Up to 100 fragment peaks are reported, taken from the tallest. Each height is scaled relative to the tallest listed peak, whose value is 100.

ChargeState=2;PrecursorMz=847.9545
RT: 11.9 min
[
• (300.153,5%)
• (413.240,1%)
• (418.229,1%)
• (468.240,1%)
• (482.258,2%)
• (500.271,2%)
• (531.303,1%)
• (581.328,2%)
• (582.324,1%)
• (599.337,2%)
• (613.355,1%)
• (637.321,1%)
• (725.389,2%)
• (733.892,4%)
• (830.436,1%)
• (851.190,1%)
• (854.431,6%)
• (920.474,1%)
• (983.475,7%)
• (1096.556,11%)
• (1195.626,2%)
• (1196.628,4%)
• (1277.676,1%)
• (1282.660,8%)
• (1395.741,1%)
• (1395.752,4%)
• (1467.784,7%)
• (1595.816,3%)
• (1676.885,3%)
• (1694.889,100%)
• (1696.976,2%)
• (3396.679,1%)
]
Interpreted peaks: 418.23 -> y4; 725.39 -> y6; 854.43 -> y7; 983.48 -> y8; 1096.56 -> y9; 1195.63 -> y10; 1282.66 -> y11; 1395.75 -> y12; 733.89 -> y13++; 1595.82 -> y14; 300.15 -> b3; 413.24 -> b4; 500.27 -> b5; 599.34 -> b6; 1277.68 -> b11; 482.26 -> b5-H2O; 581.33 -> b6-H2O; 1694.89 -> p
Putative IDs: {"VEALSVLEEH(cam)IAAEK": "moderate"}

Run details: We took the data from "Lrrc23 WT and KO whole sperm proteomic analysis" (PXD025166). Sample origin: Mus musculus. The study asks how loss of LRRC23, a protein needed to stabilise the sperm axoneme, changes the sperm proteome. Whole sperm from Lrrc23 wild-type and knockout mice were compared by label-free proteomics, one run per genotype. Conditions of this sample: material: sperm; genotype: wild type; extract: urea lysate, trypsin digest. Cleavage enzyme: trypsin. Measurements were performed with timsTOF Pro as the instrument.